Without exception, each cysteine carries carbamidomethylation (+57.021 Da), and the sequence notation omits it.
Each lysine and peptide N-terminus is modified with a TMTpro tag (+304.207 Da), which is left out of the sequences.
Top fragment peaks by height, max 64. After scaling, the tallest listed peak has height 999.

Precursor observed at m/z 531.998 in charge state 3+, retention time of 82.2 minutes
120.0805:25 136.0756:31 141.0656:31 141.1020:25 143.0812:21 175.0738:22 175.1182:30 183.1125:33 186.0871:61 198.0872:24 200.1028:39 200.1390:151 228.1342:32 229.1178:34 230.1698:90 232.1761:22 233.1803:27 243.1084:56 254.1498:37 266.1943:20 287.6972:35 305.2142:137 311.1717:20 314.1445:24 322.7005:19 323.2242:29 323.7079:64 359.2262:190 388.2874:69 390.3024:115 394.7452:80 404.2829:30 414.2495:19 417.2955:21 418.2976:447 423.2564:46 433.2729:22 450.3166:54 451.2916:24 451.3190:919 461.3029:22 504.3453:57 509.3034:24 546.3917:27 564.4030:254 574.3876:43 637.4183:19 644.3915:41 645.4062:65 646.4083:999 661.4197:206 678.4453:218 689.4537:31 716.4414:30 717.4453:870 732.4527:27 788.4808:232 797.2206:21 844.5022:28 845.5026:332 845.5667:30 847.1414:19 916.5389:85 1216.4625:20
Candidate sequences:
1. ILDAAGANLK (confidence 0.99)
Modifications: only the fixed ones; Elemental formula: C59[13C]14H126N14[15N]4O20; Theoretical neutral mass: 1592.9747 Da; Matched intensity: 77%; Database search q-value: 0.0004; Stretches of unproven order: L2-D3
Marked peaks: 646.4083 b3 | 451.3190 y1 | 717.4453 b4 | 418.2976 b1 | 845.5026 b6 | 564.4030 y2 | 788.4808 b5 | 678.4453 y3 | 661.4197 y3-17 | 200.1390 internal NL-28 | 305.2142 tag ion | 390.3024 a1 | 916.5389 b7 | 186.0871 internal AN | 243.1084 internal GAN | 200.1028 internal AAG | 229.1178 internal LD | 228.1342 internal NL | 689.4537 a4 | 546.3917 y2-18 | 732.4527 y4-17 | 314.1445 internal AGAN | 143.0812 internal AA

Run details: The sample under study is from Homo sapiens. enzyme=trypsin. MS/MS on Orbitrap Exploris 480, fragmentation by HCD.